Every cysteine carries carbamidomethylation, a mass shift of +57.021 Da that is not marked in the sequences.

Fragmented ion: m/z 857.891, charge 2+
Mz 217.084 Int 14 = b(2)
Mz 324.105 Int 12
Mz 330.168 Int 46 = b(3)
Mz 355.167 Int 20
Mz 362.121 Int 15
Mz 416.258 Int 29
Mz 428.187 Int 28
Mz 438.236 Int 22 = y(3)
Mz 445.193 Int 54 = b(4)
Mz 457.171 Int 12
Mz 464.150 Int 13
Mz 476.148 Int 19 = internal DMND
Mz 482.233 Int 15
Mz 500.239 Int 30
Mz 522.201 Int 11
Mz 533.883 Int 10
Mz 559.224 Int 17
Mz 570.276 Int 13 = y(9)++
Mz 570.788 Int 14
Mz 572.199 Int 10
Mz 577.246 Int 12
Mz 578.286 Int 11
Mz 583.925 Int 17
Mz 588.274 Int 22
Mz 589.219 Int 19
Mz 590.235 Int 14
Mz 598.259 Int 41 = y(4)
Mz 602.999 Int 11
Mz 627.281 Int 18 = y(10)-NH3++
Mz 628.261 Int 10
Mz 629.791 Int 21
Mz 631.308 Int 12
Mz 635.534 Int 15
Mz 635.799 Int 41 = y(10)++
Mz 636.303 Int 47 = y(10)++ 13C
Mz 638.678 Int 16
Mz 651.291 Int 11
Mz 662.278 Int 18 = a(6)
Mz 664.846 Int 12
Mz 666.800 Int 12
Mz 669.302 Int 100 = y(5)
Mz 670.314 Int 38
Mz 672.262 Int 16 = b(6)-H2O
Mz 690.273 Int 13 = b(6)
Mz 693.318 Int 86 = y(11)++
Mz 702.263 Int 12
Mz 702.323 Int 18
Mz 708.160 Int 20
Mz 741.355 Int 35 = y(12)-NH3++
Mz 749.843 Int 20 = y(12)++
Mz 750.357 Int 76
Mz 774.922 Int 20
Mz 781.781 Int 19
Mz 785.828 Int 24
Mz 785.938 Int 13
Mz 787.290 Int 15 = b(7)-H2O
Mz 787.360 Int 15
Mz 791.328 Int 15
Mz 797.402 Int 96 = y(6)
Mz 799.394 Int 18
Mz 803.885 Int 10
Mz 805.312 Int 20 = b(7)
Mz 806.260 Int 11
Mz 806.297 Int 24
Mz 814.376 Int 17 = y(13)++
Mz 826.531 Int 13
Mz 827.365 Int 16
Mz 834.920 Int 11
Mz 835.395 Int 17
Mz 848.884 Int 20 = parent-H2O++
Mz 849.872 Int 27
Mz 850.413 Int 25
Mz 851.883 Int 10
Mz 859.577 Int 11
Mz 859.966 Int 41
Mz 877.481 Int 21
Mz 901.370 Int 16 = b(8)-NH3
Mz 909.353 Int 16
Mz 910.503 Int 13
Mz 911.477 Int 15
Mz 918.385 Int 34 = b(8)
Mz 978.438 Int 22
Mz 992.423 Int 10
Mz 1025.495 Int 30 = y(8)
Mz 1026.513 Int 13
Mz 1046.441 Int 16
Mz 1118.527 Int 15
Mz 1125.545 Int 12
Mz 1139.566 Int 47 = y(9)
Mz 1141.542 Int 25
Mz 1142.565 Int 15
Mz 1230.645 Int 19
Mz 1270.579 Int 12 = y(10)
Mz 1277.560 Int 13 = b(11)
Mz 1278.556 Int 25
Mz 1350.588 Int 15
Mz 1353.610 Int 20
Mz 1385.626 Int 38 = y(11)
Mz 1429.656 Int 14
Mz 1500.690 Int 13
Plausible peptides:
1. SEIDMNDIKACYQK (99%)
Monoisotopic mass: 1713.7702 Da; Backbone bonds with an ion: 11 of 13; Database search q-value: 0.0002; Precursor neutral mass: 1713.767 Da; Order taken from the database: Y12-K14

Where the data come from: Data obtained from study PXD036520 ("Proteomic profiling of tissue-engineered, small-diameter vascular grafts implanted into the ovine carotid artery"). The sample is from Ovis aries. Digested with trypsin. The instrument used was timsTOF Pro.